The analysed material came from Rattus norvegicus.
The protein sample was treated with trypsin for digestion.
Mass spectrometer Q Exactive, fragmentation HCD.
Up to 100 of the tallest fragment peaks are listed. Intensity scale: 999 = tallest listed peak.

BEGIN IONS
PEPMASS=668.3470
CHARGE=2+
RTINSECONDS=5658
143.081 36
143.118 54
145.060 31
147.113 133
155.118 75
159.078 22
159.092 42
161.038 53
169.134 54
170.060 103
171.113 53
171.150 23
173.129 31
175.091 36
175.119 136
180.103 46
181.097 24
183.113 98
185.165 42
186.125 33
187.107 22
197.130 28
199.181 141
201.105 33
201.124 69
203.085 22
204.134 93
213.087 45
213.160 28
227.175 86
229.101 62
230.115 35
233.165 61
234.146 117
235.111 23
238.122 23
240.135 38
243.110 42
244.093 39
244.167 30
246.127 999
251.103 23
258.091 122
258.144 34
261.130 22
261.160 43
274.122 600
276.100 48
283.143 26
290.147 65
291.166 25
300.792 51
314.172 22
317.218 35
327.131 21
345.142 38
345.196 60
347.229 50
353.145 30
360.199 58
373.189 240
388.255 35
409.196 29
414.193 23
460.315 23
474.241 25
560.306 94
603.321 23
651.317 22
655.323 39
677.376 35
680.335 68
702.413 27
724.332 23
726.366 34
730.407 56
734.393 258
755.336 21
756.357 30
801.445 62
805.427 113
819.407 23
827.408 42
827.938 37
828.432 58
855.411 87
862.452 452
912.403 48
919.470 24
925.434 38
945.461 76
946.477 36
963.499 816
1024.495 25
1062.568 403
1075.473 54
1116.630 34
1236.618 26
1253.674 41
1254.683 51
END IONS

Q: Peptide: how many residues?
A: Residues: 13.

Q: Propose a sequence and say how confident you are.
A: C(cam)LVTGAGGFLGQR
Confidence: 99%

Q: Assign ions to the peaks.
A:
| m/z | ion |
|---|---|
| 143.12 | internal LG-CO |
| 159.08 | internal TG |
| 171.11 | internal LG |
| 173.13 | internal VT-CO |
| 175.12 | y1 |
| 183.11 | internal VT-H2O |
| 185.17 | internal LV-CO |
| 201.12 | internal VT |
| 213.16 | internal LV |
| 230.12 | internal TGA |
| 233.17 | internal FL-CO |
| 240.14 | internal VTG-H2O |
| 243.11 | internal GAGG |
| 246.13 | a2 |
| 258.14 | internal VTG |
| 261.16 | internal FL |
| 274.12 | b2 |
| 345.20 | a3 |
| 360.20 | y3 |
| 373.19 | b3 |
| 474.24 | b4 |
| 603.32 | y5-NH3 |
| 677.38 | y6 |
| 734.39 | y7 |
| 805.43 | y8 |
| 862.45 | y9 |
| 946.48 | y10-NH3 |
| 963.50 | y10 |
| 1062.57 | y11 |